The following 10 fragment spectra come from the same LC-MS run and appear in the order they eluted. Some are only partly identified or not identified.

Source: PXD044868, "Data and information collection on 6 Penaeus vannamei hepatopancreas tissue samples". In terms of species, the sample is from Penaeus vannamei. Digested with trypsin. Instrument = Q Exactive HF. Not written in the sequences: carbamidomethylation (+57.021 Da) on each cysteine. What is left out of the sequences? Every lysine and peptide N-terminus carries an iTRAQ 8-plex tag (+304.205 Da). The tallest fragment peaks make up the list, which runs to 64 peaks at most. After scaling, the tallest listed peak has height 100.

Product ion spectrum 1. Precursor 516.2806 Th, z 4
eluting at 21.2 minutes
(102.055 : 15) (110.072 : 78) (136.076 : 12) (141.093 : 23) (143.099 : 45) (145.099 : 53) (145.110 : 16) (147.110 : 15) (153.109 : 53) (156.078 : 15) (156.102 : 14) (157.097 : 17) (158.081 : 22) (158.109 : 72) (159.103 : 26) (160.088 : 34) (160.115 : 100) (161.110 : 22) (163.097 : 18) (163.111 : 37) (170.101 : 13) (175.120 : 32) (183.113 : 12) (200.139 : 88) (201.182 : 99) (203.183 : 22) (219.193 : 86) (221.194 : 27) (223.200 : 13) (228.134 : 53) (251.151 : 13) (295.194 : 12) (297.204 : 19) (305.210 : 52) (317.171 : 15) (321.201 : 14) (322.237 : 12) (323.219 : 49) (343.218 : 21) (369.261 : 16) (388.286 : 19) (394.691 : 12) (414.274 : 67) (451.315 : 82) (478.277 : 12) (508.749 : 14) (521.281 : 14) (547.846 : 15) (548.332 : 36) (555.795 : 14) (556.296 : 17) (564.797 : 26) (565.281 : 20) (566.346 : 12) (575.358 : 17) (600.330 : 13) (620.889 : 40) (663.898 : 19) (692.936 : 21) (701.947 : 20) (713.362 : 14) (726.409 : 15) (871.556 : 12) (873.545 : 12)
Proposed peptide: NIIHGSDSVESAN[Ammonia-loss]K
Reliability: long shot
Assignments: y1 at 451.315 | imm H at 110.072 | whole tag at 305.210 | y2 at 548.332 | b8++ at 564.797 | b8-NH3++ at 556.296 | imm E at 102.055 | b7++ at 521.281 | b11-H2O++ at 713.362 | b8-H2O++ at 555.795

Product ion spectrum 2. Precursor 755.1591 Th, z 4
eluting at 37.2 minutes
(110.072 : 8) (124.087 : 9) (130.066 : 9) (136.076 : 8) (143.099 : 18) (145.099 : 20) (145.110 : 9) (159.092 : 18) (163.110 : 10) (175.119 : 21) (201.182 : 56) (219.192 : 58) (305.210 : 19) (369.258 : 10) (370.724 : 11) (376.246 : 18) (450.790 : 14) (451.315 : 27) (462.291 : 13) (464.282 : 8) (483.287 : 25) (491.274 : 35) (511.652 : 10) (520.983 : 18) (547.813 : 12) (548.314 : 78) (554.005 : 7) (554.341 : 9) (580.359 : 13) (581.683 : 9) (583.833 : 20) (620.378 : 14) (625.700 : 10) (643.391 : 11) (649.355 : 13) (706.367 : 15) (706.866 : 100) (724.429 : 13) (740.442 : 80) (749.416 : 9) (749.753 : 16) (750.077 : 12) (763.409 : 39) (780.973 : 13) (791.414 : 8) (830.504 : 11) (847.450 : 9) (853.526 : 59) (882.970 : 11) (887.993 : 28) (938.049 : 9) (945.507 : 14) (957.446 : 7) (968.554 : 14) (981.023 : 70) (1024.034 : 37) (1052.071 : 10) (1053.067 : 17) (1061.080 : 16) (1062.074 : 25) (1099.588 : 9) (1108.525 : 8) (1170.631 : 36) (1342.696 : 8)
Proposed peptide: KYPIEHGIITNWDDM[Oxidation]EK
Reliability: likely
Assignments: y1 at 451.315 | whole tag at 305.210 | imm W at 159.092 | b5++ at 620.378 | b2++ at 450.790 | y2 at 580.359 | b9++ at 830.504 | b1++ at 369.258 | b11+++ at 625.700 | b11++ at 938.049 | b9+++ 13C at 554.341 | imm Y at 136.076 | imm H at 110.072 | y5 at 957.446 | b9+++ at 554.005

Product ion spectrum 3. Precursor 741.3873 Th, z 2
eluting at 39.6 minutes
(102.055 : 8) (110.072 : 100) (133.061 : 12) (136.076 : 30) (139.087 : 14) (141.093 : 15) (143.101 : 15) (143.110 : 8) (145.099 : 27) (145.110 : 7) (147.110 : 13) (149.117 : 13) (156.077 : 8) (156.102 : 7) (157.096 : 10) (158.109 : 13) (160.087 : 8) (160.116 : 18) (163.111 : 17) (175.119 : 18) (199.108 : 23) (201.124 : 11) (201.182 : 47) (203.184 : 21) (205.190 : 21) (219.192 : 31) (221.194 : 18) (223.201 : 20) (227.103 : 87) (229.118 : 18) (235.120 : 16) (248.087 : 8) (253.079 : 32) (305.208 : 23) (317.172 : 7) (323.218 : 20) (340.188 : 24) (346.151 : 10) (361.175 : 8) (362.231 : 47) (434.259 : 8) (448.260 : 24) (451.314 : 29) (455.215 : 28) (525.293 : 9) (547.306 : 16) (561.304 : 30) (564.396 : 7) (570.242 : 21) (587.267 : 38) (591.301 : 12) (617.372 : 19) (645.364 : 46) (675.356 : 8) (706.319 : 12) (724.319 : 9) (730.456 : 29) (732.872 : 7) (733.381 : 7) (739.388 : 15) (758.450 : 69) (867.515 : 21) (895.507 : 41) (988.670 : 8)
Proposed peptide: GPWIHPEIDN
Reliability: near certain
Assignments: imm H at 110.072 | b4 at 758.450 | b1 at 362.231 | b3 at 645.364 | b5 at 895.507 | y5 at 587.267 | b7++ at 561.304 | a4 at 730.456 | int(PEID) at 455.215 | int(PEI) at 340.188 | b5++ at 448.260 | a5 at 867.515 | y5-NH3 at 570.242 | a3 at 617.372 | y1 at 133.061 | y6-H2O at 706.319 | y6 at 724.319 | imm E at 102.055 | b9++ at 675.356 | y2 at 248.087 | y3 at 361.175 | parent-NH3++ at 732.872

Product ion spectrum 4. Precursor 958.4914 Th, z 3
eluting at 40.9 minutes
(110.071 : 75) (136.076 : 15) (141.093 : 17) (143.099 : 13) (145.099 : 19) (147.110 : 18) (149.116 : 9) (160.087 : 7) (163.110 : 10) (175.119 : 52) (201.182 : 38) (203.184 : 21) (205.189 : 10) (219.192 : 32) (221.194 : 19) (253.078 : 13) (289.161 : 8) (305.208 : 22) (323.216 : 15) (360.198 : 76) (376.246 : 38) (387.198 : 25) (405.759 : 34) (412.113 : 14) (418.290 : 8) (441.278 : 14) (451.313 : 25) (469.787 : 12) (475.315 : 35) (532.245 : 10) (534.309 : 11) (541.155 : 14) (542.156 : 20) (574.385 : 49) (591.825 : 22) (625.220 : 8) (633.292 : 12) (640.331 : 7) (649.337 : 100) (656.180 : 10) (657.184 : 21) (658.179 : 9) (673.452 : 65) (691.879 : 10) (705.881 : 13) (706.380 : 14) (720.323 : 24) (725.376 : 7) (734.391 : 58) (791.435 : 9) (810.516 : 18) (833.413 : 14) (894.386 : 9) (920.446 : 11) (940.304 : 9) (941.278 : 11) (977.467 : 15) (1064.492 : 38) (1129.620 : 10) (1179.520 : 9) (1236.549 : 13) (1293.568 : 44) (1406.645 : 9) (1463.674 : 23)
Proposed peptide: AVVVHAGEDDLGLGGDSGSLSTGN[Deamidated]AGGR
Reliability: very likely
Assignments: b10++ at 649.337 | y4 at 360.198 | imm H at 110.071 | b4 at 673.452 | b12++ at 734.391 | y1 at 175.119 | b3 at 574.385 | y15 at 1293.568 | y12 at 1064.492 | b1 at 376.246 | b2 at 475.315 | b5++ at 405.759 | y8 at 720.323 | y17 at 1463.674 | b9++ at 591.825 | b5 at 810.516 | y11 at 977.467 | b6++ at 441.278 | b11++ 13C at 706.380 | y9 at 833.413 | b11++ at 705.881 | y14 at 1236.549 | y7 at 633.292 | b7++ at 469.787 | y10 at 920.446 | b8++ at 534.309 | y6 at 532.245 | y16 at 1406.645 | y13 at 1179.520 | y3 at 289.161 | b12-H2O++ at 725.376 | b10-H2O++ at 640.331

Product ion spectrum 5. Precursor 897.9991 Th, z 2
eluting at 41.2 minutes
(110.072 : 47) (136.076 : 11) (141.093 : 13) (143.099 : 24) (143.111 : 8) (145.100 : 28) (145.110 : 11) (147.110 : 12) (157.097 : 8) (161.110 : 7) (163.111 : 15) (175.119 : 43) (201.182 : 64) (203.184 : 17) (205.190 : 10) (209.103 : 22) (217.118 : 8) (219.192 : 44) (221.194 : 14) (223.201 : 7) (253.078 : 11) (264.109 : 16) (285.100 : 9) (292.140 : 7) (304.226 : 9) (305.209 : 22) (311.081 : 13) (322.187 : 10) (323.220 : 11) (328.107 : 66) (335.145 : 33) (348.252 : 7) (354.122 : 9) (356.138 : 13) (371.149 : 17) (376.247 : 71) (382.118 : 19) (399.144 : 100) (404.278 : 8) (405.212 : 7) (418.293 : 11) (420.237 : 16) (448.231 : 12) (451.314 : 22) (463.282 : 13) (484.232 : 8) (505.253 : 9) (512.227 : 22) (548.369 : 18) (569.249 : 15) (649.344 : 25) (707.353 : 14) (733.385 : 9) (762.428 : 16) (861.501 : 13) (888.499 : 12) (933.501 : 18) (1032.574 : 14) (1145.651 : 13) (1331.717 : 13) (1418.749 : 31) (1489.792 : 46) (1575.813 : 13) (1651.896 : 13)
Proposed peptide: ASGEIVSITQVTER isolated at M+1
Reliability: near certain
Assignments: b1 at 376.247 | y1 at 175.119 | y13 at 1418.749 | b4 at 649.344 | y8 at 933.501 | b5 at 762.428 | y9 at 1032.574 | y10 at 1145.651 | b2 at 463.282 | y12 at 1331.717 | b6 at 861.501 | parent-H2O++ at 888.499 | y6 at 733.385 | a1 at 348.252 | y3 at 405.212

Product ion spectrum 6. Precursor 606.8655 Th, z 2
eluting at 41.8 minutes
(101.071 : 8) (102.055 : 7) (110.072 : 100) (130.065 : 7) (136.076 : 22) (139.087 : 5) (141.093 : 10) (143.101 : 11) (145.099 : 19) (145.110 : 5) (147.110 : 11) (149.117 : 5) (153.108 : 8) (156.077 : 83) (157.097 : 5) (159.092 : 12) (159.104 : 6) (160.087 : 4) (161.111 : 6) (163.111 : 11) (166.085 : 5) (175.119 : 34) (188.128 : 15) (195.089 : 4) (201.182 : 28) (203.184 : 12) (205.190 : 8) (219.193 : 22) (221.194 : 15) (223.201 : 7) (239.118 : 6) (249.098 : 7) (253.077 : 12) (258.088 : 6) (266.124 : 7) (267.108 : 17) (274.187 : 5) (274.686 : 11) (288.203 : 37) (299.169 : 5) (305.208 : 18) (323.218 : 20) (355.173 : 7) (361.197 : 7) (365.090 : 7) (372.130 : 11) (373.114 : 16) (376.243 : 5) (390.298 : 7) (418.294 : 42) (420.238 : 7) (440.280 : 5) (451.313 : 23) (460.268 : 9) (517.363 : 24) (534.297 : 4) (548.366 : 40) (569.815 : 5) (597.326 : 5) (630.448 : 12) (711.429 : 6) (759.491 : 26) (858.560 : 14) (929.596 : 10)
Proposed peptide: LVLEVAQH
Reliability: near certain
Assignments: imm H at 110.072 | y1 at 156.077 | b1 at 418.294 | b4 at 759.491 | b2 at 517.363 | y2-NH3 at 267.108 | b5 at 858.560 | b3 at 630.448 | b6 at 929.596 | imm Q at 101.071 | y2-H2O at 266.124 | y3 at 355.173 | a1 at 390.298 | imm E at 102.055 | int(VAQ) at 299.169

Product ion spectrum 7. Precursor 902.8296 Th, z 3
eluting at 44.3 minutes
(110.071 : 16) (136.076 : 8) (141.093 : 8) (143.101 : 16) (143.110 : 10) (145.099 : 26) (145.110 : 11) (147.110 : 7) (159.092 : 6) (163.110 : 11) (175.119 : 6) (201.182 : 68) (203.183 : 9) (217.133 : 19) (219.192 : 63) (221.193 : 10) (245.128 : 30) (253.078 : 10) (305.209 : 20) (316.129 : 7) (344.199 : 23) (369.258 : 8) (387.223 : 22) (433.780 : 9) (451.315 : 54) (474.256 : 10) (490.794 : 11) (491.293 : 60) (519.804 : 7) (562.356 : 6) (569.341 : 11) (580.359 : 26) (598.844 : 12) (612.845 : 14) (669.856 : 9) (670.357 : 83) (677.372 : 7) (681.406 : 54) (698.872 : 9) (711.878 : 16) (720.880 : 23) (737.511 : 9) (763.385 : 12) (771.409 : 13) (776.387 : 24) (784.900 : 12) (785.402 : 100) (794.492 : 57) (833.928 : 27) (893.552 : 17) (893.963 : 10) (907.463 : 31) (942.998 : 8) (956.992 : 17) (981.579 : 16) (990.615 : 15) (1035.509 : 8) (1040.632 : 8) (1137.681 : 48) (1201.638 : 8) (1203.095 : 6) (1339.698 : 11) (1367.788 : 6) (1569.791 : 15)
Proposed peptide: KEDGWDTEPFVLTEK
Reliability: near certain
Assignments: b8++ at 785.402 | b6++ at 670.357 | b3++ at 491.293 | y4 at 794.492 | y1 at 451.315 | y3 at 681.406 | y7 at 1137.681 | b10++ at 907.463 | int(PF) at 245.128 | b9++ at 833.928 | y2 at 580.359 | int(PFV) at 344.199 | b7++ at 720.880 | int(PF-CO) at 217.133 | y5 at 893.552 | b11++ at 956.992 | b7-H2O++ at 711.878 | b3 at 981.579 | b8 at 1569.791 | b5++ at 612.845 | b6 at 1339.698 | y7++ at 569.341 | b1 at 737.511 | b2++ at 433.780 | b1++ at 369.258 | y6 at 1040.632 | b4++ at 519.804 | imm W at 159.092

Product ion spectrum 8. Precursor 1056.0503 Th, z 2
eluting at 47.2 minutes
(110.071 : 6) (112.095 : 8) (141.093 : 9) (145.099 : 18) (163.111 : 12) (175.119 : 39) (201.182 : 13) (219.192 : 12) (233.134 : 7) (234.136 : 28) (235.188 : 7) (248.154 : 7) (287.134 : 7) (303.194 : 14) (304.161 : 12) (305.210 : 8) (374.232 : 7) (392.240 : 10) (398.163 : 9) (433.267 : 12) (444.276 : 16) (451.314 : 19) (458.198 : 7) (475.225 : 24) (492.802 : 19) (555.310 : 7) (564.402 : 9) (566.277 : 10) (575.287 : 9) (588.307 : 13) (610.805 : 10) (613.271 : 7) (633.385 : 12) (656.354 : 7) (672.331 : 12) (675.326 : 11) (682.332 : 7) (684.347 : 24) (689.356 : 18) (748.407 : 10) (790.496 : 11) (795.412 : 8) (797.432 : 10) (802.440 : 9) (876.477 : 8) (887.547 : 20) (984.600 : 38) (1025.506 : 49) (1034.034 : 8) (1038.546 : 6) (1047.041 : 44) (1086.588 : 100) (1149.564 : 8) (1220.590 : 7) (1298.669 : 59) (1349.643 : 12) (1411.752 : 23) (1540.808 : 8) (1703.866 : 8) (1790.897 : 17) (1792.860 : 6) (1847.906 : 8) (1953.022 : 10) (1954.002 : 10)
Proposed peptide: SYELPDGQ[Deamidated]IITIGNER isolated at M+1
Reliability: likely
Could also be: SYELPDGQIITIGNER isolated at M+2 - long shot
A deamidated peptide is hard to tell from a heavier isotope of the unmodified one.
Assignments (top candidate): parent-NH3++ at 1047.041 | y1 at 175.119 | y4 at 475.225 | b3 at 684.347 | y6 at 689.356 | y5 at 588.307 | y2 at 304.161 | y6-NH3 at 672.331 | b4 at 797.432 | b1 at 392.240 | y7 at 802.440 | b5-H2O at 876.477 | whole tag at 305.210 | a3 at 656.354 | b2 at 555.310 | y4-NH3 at 458.198 | y2-NH3 at 287.134

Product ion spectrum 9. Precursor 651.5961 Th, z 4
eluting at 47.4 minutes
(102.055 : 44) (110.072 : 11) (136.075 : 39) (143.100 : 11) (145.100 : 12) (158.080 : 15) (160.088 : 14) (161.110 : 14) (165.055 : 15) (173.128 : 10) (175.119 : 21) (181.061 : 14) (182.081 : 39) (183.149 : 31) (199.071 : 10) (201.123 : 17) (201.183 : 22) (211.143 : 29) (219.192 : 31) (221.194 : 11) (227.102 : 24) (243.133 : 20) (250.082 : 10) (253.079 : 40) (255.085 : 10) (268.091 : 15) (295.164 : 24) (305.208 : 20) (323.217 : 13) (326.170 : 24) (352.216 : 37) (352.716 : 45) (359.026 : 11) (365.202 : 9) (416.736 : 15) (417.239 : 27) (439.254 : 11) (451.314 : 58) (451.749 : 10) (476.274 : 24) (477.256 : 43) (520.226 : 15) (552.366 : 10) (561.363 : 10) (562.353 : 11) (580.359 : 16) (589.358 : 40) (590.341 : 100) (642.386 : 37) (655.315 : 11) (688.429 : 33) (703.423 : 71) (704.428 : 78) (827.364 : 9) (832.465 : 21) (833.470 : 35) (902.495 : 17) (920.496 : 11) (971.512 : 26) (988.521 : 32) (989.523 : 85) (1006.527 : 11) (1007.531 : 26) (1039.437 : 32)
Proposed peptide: NGLVPIVEPEVLPDGDHDLDR
Reliability: likely
Assignments: imm E at 102.055 | b3 at 589.358 | b4 at 688.429 | y9 at 1039.437 | b2 at 476.274 | y1 at 175.119 | y9++ at 520.226 | imm H at 110.072 | y5 at 655.315 | a3 at 561.363 | y7 at 827.364

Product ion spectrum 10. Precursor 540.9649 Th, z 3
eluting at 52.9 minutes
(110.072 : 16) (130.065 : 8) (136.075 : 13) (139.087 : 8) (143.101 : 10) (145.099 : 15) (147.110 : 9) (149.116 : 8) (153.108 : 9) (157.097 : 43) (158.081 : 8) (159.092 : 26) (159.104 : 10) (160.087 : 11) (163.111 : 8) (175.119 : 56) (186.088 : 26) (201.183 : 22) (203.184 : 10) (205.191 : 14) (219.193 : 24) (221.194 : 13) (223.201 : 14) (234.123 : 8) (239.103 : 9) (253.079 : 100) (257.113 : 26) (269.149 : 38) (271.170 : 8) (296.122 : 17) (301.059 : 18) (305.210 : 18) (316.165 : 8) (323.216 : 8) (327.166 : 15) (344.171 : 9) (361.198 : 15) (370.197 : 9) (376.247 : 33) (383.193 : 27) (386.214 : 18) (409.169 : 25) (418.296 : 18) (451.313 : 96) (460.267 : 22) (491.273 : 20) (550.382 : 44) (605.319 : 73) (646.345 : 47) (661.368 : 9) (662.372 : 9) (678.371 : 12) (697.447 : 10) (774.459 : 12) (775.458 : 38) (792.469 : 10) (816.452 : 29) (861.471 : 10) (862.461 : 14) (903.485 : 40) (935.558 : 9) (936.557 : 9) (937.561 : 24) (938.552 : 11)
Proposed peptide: AN[Deamidated]NISGIWVWR
Reliability: very likely
Assignments: b3 at 605.319 | y1 at 175.119 | y4 at 646.345 | y7 at 903.485 | b1 at 376.247 | y6 at 816.452 | imm W at 159.092 | y3 at 460.267 | b2 at 491.273 | y2 at 361.198 | b6 at 862.461 | y2-NH3 at 344.171